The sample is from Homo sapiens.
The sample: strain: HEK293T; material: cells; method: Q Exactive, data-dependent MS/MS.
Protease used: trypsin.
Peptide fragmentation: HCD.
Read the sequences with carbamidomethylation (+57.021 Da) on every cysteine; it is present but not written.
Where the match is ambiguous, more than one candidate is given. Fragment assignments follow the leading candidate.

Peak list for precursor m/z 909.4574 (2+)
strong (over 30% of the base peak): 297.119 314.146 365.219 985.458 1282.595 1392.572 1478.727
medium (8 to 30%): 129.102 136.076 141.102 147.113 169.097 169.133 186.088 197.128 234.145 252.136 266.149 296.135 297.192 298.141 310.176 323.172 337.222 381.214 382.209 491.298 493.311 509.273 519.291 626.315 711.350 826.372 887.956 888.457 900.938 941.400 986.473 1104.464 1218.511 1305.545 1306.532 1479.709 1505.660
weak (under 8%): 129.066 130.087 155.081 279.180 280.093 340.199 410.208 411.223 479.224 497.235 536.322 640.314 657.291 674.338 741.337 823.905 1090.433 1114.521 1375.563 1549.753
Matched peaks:
147.113 → y1
310.176 → y2
411.223 → y3
626.315 → y5
741.337 → y6
985.458 → y8
1114.521 → y9
1282.595 → y11
1478.727 → y13
1549.753 → y14
823.905 → y15++
340.199 → b3
536.322 → b5
129.102 → y1-H2O
130.087 → y1-NH3
252.136 → b2-NH3
323.172 → b3-NH3
519.291 → b5-NH3
900.938 → parent-NH3++
266.149 → int PAP
298.141 → int PAE
365.219 → int PAPV
657.291 → int PAEPFD
136.076 → imm Y
What it could be:
1. [Carbamyl]-KPAPVPAEPFDNTTYK 95%
Molecular formula: C83H124N20O26; Error: +0.4 ppm; Backbone bonds with an ion: 11 of 15; Species: Homo sapiens; Precursor neutral mass: 1816.900 Da; Order not shown by the fragments: P4-V5, P6-A7, P9-F10, N12-T13